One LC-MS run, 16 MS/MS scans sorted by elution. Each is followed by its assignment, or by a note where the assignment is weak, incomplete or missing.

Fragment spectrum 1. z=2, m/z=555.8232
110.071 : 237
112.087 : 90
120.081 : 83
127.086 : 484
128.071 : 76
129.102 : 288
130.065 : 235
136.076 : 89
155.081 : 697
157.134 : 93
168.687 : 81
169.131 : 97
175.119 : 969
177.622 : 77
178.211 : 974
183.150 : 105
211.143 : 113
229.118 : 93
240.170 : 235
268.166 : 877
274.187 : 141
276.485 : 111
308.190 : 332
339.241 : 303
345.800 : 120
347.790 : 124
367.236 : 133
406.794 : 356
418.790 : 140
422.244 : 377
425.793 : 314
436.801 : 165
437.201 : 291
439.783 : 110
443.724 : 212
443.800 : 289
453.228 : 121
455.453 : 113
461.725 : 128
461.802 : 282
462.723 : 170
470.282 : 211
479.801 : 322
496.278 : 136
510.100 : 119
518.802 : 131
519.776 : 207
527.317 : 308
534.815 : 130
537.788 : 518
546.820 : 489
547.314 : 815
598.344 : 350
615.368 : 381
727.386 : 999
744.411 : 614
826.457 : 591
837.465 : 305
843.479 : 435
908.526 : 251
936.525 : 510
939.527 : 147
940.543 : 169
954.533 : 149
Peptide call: GPLVEQGRVR
Confidence in the match: almost certain
Taxon: Macaca mulatta
Peptide ends: one end was not made by the enzyme
Fragment assignments: 175.119 -> y1, 274.187 -> y2, 615.368 -> y5, 308.190 -> y5++, 744.411 -> y6, 843.479 -> y7, 422.244 -> y7++, 527.317 -> y9++, 155.081 -> b2, 268.166 -> b3, 367.236 -> b4, 496.278 -> b5, 837.465 -> b8, 936.525 -> b9, 470.282 -> y4-NH3, 598.344 -> y5-NH3, 727.386 -> y6-NH3, 826.457 -> y7-NH3, 939.527 -> y8-NH3, 518.802 -> y9-NH3++, 127.086 -> a2, 240.170 -> a3, 339.241 -> a4, 908.526 -> a9, 546.820 -> prec-H2O++, 547.314 -> prec-NH3++, 183.150 -> internal PL-CO, 211.143 -> internal PL, 229.118 -> internal VE, 112.087 -> imm. R-NH3

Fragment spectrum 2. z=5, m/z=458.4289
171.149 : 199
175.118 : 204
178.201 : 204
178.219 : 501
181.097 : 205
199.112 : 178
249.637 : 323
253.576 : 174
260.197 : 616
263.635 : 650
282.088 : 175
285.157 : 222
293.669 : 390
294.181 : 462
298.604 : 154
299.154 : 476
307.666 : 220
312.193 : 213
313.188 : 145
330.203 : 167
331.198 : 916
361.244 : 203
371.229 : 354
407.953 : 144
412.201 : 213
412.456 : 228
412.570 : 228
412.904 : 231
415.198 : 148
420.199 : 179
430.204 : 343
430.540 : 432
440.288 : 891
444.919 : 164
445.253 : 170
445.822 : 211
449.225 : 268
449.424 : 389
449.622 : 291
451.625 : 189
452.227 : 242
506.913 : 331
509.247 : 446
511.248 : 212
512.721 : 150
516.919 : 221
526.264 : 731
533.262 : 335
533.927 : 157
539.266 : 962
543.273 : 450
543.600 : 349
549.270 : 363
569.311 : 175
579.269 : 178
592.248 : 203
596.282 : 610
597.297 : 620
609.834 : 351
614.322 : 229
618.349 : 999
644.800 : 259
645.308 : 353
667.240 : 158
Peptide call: KREEAPSLRPAPPPISGGGYR and an iron(III) ion in place of three protons (+52.911 Da), position not fixed by the fragments
Confidence in the match: about even
Fragment assignments: 175.118 -> y1, 452.227 -> y4, 509.247 -> y5, 596.282 -> y6, 298.604 -> b4++, 667.240 -> b5, 644.800 -> b11++, 430.204 -> b11+++, 430.540 -> b11+++ isotope, 645.308 -> b11++ isotope

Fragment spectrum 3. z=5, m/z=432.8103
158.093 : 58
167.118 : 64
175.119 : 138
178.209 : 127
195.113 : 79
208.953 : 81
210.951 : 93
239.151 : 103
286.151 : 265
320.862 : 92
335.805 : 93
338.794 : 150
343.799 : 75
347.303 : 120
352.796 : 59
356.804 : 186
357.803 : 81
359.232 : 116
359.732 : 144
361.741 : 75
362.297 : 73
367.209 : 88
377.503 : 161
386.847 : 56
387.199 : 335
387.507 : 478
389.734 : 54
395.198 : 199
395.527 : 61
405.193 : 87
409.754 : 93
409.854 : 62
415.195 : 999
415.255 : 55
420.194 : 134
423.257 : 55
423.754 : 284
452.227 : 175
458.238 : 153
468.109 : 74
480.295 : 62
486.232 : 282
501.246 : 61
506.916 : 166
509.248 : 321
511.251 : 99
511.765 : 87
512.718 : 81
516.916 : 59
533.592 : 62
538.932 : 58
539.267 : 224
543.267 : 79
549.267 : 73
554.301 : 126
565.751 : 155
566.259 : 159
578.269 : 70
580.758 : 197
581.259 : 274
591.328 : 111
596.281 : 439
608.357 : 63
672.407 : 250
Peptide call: REEAPSLRPAPPPISGGGYR + an iron(III) ion in place of three protons (+52.911 Da) (site open)
Confidence in the match: about even
Fragment assignments: 175.119 -> y1, 452.227 -> y4, 509.248 -> y5, 596.281 -> y6, 286.151 -> b2, 468.109 -> b3, 580.758 -> b10++, 387.507 -> b10+++, 158.093 -> y1-NH3, 578.269 -> y6-H2O, 581.259 -> b10++ isotope

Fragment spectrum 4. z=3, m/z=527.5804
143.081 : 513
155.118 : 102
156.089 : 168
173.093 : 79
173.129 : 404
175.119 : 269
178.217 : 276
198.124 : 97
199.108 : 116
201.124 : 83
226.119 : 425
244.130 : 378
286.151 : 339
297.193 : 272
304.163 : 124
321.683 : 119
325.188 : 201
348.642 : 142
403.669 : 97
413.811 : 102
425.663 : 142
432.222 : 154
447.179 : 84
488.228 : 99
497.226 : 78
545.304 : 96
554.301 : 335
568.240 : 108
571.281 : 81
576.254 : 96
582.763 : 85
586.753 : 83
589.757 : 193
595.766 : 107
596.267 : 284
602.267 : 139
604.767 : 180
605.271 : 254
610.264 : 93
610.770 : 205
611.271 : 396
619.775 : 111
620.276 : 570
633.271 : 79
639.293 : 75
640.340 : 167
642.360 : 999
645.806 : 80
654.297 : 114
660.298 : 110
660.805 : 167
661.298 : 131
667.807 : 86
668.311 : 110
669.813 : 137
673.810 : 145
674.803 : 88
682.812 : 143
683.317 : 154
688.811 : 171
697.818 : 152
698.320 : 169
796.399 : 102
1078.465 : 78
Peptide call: no confident match

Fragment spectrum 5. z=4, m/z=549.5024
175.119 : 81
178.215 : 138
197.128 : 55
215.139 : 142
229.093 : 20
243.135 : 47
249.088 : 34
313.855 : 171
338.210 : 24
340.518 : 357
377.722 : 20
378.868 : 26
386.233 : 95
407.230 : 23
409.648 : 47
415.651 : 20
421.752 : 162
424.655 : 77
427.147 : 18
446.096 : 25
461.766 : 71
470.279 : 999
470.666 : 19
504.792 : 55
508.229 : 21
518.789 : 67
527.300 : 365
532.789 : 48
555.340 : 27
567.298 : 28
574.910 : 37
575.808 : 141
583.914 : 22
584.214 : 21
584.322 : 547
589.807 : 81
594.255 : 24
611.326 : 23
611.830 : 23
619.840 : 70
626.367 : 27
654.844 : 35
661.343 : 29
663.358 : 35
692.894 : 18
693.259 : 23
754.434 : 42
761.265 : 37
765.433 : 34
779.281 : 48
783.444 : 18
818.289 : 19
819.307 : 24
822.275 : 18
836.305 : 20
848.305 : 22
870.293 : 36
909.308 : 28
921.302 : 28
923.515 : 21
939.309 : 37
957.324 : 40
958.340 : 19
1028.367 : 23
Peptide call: EILSVDC[+57.0215]SANNPAQAQLRR plus an iron(III) ion in place of three protons (+52.911 Da), site not determined
Confidence in the match: highly likely
Taxon: Macaca mulatta
Fragment assignments: 175.119 -> y1, 215.139 -> y5+++, 386.233 -> y6++, 421.752 -> y7++, 470.279 -> y8++, 313.855 -> y8+++, 527.300 -> y9++, 584.322 -> y10++, 619.840 -> y11++, 663.358 -> y12++, 243.135 -> b2, 870.293 -> b7, 957.324 -> b8, 1028.367 -> b9, 555.340 -> y4-NH3, 754.434 -> y6-NH3, 377.722 -> y6-NH3++, 461.766 -> y8-NH3++, 518.789 -> y9-NH3++, 575.808 -> y10-NH3++, 611.326 -> y11-NH3++, 654.844 -> y12-NH3++, 338.210 -> b3-H2O, 939.309 -> b8-H2O, 229.093 -> internal NN, 611.830 -> y11-NH3++ isotope

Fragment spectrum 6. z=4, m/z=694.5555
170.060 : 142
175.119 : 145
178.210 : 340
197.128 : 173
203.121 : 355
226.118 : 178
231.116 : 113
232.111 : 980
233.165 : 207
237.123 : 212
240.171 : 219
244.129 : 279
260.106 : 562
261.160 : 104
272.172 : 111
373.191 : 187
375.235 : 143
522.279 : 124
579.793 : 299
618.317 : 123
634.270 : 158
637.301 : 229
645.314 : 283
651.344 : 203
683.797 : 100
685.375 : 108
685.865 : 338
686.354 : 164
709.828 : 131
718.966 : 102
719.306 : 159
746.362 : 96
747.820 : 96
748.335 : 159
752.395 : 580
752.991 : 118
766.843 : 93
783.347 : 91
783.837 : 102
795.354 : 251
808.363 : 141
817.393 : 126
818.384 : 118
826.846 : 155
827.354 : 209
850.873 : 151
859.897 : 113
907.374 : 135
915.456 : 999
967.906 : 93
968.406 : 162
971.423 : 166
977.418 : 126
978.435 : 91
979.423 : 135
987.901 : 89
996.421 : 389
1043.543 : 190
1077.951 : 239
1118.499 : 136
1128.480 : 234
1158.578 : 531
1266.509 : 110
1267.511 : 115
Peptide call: C[+57.0215]VLFTYGGC[+57.0215]QGNGN[+0.9840]KFYSEKEC[+57.0215]R
Confidence in the match: about even
Other contenders: C[+57.0215]VLFTYGGC[+57.0215]QGN[+0.9840]GNKFYSEKEC[+57.0215]R (about even)
These differ only in where the modification sits.
Fragment assignments for the leading candidate: 175.119 -> y1, 808.363 -> y6, 971.423 -> y7, 1118.499 -> y8, 709.828 -> y11++, 766.843 -> y12++, 795.354 -> y13++, 967.906 -> y16++, 996.421 -> y17++, 1077.951 -> y18++, 718.966 -> y18+++, 1128.480 -> y19++, 260.106 -> b2, 373.191 -> b3, 850.873 -> y14-NH3++, 987.901 -> y17-NH3++, 232.111 -> a2, 719.306 -> y18+++ isotope, 968.406 -> y16++ isotope

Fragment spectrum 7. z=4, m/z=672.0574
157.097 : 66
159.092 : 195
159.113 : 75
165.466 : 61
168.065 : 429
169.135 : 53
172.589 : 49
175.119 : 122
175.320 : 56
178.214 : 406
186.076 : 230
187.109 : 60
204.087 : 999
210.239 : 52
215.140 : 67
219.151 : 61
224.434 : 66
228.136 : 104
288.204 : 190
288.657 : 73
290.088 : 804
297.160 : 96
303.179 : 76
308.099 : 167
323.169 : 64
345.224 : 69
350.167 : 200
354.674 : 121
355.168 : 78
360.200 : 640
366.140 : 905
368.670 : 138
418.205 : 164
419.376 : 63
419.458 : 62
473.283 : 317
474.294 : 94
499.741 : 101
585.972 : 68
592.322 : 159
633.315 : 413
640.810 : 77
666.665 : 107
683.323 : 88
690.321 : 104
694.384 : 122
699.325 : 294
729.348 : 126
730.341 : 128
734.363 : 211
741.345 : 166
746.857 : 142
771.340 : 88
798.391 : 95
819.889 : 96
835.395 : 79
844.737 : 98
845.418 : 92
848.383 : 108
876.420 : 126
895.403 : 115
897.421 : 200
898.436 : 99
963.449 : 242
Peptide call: RPANHC[+57.0215]VYFYGDEISFSC[+57.0215]HGIR
Confidence in the match: highly likely
Peptide ends: one end was not made by the enzyme
Fragment assignments: 175.119 -> y1, 288.204 -> y2, 345.224 -> y3, 729.348 -> y6, 876.420 -> y7, 963.449 -> y8, 288.657 -> b5++, 368.670 -> b6++, 835.395 -> b7, 418.205 -> b7++, 499.741 -> b8++, 683.323 -> b11++

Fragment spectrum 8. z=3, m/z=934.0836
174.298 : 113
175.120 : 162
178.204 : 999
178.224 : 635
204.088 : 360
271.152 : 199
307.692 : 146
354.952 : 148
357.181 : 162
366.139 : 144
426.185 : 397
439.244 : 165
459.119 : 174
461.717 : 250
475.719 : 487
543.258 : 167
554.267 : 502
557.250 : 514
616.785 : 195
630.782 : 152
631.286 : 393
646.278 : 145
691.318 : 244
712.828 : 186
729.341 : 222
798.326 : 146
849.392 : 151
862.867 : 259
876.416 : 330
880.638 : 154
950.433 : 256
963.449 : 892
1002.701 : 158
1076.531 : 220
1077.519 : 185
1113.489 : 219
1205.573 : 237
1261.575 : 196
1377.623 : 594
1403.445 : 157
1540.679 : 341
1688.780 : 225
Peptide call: NRPAN[+0.9840]HC[+57.0215]VYFYGDEISFSC[+57.0215]HGIR
Confidence in the match: almost certain
Fragment assignments: 175.120 -> y1, 729.341 -> y6, 876.416 -> y7, 963.449 -> y8, 1076.531 -> y9, 1205.573 -> y10, 1377.623 -> y12, 1540.679 -> y13, 271.152 -> b2, 439.244 -> b4, 554.267 -> b5, 691.318 -> b6, 426.185 -> b7++, 950.433 -> b8, 475.719 -> b8++, 1113.489 -> b9, 557.250 -> b9++, 630.782 -> b10++, 798.326 -> b13++, 862.867 -> b14++

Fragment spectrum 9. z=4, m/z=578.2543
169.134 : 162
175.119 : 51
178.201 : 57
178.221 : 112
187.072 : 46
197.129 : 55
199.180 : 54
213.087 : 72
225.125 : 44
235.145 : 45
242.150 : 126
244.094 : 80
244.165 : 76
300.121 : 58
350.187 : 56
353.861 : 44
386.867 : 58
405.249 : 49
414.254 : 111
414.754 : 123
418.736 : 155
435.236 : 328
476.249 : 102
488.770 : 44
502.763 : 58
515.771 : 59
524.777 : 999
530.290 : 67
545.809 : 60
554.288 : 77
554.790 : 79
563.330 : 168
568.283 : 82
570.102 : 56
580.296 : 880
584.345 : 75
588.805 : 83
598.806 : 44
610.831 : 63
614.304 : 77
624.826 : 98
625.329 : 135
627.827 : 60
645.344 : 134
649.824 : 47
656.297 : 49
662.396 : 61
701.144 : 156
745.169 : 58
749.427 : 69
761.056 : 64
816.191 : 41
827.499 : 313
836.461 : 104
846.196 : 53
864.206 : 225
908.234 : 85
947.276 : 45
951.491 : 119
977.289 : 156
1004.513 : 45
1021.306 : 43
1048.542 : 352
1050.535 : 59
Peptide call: GGETSEMYLIQPDSSVKPYR and an iron(III) ion in place of three protons (+52.911 Da), position not fixed by the fragments
Confidence in the match: highly likely
Fragment assignments: 175.119 -> y1, 435.236 -> y3, 563.330 -> y4, 662.396 -> y5, 749.427 -> y6, 836.461 -> y7, 418.736 -> y7++, 951.491 -> y8, 476.249 -> y8++, 1048.542 -> y9, 524.777 -> y9++, 350.187 -> y9+++, 588.805 -> y10++, 645.344 -> y11++, 244.094 -> b3, 745.169 -> b7, 908.234 -> b8, 1021.306 -> b9, 515.771 -> y9-H2O++, 580.296 -> y10-NH3++, 187.072 -> internal GE, 213.087 -> internal PD, 242.150 -> internal IQ, 300.121 -> internal PDS

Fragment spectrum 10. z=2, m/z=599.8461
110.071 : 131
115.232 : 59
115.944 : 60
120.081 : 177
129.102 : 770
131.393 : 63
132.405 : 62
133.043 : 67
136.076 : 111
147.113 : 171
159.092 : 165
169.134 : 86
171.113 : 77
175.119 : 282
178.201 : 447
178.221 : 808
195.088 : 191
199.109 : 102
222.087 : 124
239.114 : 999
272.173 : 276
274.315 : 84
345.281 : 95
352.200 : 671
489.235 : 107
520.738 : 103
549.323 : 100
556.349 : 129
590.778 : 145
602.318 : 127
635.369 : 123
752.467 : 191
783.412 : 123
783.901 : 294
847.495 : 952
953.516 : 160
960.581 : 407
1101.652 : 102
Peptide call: THLP[+15.9949]EVFLVK
Confidence in the match: more likely than not
Fragment assignments: 147.113 -> y1, 847.495 -> y7, 960.581 -> y8, 549.323 -> y9++, 239.114 -> b2, 352.200 -> b3, 953.516 -> b8, 129.102 -> y1-H2O, 489.235 -> internal P[+15.9949]EVF, 602.318 -> internal P[+15.9949]EVFL, 110.071 -> imm. H, 120.081 -> imm. F

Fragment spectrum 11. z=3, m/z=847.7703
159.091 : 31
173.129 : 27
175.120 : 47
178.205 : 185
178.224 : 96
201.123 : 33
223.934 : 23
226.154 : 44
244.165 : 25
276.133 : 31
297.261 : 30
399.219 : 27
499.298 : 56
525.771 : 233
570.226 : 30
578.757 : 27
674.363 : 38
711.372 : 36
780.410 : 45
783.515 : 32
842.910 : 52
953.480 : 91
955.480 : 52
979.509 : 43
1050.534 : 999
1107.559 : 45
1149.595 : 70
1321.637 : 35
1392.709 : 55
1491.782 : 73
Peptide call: TKTETITGFQVDAVPANGQ[-17.0265]TPVQR
Confidence in the match: less likely
Other contenders: TKTETITGFQVDAVPAN[-17.0265]GQTPVQR (less likely)
These differ only in where the modification sits.
Fragment assignments for the leading candidate: 175.120 -> y1, 499.298 -> y4, 711.372 -> y6, 953.480 -> y9, 1050.534 -> y10, 525.771 -> y10++, 1149.595 -> y11, 674.363 -> b6, 979.509 -> b9, 1107.559 -> b10, 1392.709 -> b13, 1491.782 -> b14, 276.133 -> internal FQ

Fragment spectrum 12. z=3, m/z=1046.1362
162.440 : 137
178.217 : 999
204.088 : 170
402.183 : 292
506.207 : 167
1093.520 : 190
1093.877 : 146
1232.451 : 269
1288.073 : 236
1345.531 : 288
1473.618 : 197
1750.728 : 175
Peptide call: TYHVGEQWQKEYLGAIC[+57.0215]SC[+57.0215]TC[+57.0215]FGGQR isolated at M+1
Confidence in the match: about even
Fragment assignments: 1232.451 -> y10, 1345.531 -> y11, 1473.618 -> y13, 402.183 -> b3

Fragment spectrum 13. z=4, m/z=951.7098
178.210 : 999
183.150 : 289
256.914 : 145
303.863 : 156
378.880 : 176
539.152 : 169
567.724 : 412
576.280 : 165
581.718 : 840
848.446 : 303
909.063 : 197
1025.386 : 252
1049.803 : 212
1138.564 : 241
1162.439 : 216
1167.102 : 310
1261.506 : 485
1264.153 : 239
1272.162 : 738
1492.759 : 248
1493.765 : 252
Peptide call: C[+39.9949]SFTKEEC[+57.0215]HVPILEANVDAKPEKESYEVGDVLK
Confidence in the match: less likely
Fragment assignments: 1138.564 -> y10, 1492.759 -> y13, 1167.102 -> y21++, 1272.162 -> y23++, 848.446 -> y23+++, 1025.386 -> b8, 1162.439 -> b9, 581.718 -> b9++, 1261.506 -> b10, 1493.765 -> y13 isotope

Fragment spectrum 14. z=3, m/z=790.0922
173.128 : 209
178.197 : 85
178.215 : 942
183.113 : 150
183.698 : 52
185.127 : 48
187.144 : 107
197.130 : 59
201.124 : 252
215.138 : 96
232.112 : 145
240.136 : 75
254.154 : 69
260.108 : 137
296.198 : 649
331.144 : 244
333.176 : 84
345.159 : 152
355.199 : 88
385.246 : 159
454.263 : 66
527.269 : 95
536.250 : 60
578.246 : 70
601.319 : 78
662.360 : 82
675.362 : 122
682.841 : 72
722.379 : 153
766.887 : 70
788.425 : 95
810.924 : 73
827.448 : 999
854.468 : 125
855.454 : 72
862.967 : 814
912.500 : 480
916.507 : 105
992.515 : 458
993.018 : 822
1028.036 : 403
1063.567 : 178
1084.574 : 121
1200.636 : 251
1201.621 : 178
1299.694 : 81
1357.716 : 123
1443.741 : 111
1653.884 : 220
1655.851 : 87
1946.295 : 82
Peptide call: VTLAC[+57.0215]VAPLSGVHFQLWRGEK
Confidence in the match: more likely than not
Fragment assignments: 333.176 -> y3, 675.362 -> y5, 916.507 -> y7, 1063.567 -> y8, 1200.636 -> y9, 1299.694 -> y10, 1443.741 -> y12, 722.379 -> y12++, 1653.884 -> y14, 827.448 -> y14++, 862.967 -> y15++, 912.500 -> y16++, 992.515 -> y17++, 1028.036 -> y18++, 1084.574 -> y19++, 201.124 -> b2, 385.246 -> b4, 183.113 -> b2-H2O, 296.198 -> b3-H2O, 527.269 -> b5-H2O, 173.128 -> a2, 185.127 -> internal LA, 187.144 -> internal TL-CO, 197.130 -> internal TL-H2O, 215.138 -> internal TL, 232.112 -> internal C[+57.0215]V-CO, 260.108 -> internal C[+57.0215]V, 331.144 -> internal AC[+57.0215]V, 345.159 -> internal LAC[+57.0215], 355.199 -> internal PLSG, 454.263 -> internal PLSGV, 993.018 -> y17++ isotope

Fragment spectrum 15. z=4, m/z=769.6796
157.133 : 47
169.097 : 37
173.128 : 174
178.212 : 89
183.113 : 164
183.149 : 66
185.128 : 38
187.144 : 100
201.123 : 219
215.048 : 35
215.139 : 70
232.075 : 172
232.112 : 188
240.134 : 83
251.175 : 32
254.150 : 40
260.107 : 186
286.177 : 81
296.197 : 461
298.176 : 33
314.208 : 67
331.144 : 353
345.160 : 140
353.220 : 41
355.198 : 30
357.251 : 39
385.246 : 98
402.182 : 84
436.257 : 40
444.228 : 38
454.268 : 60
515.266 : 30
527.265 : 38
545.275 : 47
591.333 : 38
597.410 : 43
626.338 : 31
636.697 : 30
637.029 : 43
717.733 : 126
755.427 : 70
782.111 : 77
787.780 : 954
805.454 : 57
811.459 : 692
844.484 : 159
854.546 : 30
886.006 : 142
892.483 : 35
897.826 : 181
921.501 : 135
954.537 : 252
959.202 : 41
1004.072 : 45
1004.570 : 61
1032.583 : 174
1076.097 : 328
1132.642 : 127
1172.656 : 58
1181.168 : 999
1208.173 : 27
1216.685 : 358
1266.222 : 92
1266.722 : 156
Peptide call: VTLAC[+57.0215]VAPLSGVHFQLWRGEKELLVPR
Confidence in the match: more likely than not
Fragment assignments: 597.410 -> y5, 854.546 -> y7, 886.006 -> y14++, 954.537 -> y15++, 636.697 -> y15+++, 1004.072 -> y16++, 1032.583 -> y17++, 1076.097 -> y18++, 717.733 -> y18+++, 1132.642 -> y19++, 755.427 -> y19+++, 1181.168 -> y20++, 787.780 -> y20+++, 1216.685 -> y21++, 811.459 -> y21+++, 1266.222 -> y22++, 844.484 -> y22+++, 897.826 -> y23+++, 921.501 -> y24+++, 959.202 -> y25+++, 201.123 -> b2, 314.208 -> b3, 385.246 -> b4, 545.275 -> b5, 1172.656 -> y20-NH3++, 1208.173 -> y21-NH3++, 183.113 -> b2-H2O, 296.197 -> b3-H2O, 527.265 -> b5-H2O, 626.338 -> b6-H2O, 173.128 -> a2, 357.251 -> a4, 157.133 -> internal LA-CO, 169.097 -> internal AP, 185.128 -> internal LA, 187.144 -> internal TL-CO, 215.139 -> internal TL, 232.075 -> internal AC[+57.0215], 232.112 -> internal C[+57.0215]V-CO, 260.107 -> internal C[+57.0215]V, 286.177 -> internal TLA, 298.176 -> internal PLS, 331.144 -> internal AC[+57.0215]V, 345.160 -> internal LAC[+57.0215], 355.198 -> internal PLSG, 402.182 -> internal AC[+57.0215]VA, 444.228 -> internal LAC[+57.0215]V, 454.268 -> internal PLSGV, 637.029 -> y15+++ isotope, 1004.570 -> y16++ isotope, 1266.722 -> y22++ isotope

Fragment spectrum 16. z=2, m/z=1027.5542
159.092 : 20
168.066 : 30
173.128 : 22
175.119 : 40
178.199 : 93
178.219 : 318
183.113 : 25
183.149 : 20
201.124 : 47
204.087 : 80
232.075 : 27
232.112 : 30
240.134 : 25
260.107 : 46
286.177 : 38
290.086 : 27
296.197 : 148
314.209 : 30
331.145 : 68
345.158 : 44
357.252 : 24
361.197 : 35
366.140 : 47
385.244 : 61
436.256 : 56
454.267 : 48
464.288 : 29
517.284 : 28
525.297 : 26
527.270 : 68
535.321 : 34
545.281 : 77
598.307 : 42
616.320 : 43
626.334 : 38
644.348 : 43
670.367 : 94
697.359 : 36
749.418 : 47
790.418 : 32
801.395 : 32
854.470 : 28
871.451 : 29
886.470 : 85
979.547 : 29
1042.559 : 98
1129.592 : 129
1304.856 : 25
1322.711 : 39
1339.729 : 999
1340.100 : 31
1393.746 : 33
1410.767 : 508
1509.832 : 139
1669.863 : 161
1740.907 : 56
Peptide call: VTLAC[+57.0215]VAPLSGVHFQLWR
Confidence in the match: more likely than not
Fragment assignments: 175.119 -> y1, 361.197 -> y2, 749.418 -> y5, 886.470 -> y6, 1042.559 -> y8, 1129.592 -> y9, 1339.729 -> y11, 670.367 -> y11++, 1410.767 -> y12, 1509.832 -> y13, 1669.863 -> y14, 1740.907 -> y15, 201.124 -> b2, 314.209 -> b3, 385.244 -> b4, 545.281 -> b5, 644.348 -> b6, 1322.711 -> y11-NH3, 1393.746 -> y12-NH3, 183.113 -> b2-H2O, 296.197 -> b3-H2O, 527.270 -> b5-H2O, 626.334 -> b6-H2O, 173.128 -> a2, 357.252 -> a4, 517.284 -> a5, 232.075 -> internal AC[+57.0215], 232.112 -> internal C[+57.0215]V-CO, 260.107 -> internal C[+57.0215]V, 286.177 -> internal TLA, 331.145 -> internal AC[+57.0215]V, 345.158 -> internal LAC[+57.0215], 454.267 -> internal PLSGV, 159.092 -> imm. W

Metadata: Sample origin: Macaca mulatta. Sample details: material: depleted plasma; health: cortical injury of primary motor cortex; time: 14 days after injury (before second infusion). The proteins underwent trypsin digestion. The fragmentation method was HCD, and the measurements were made on Orbitrap Fusion Lumos.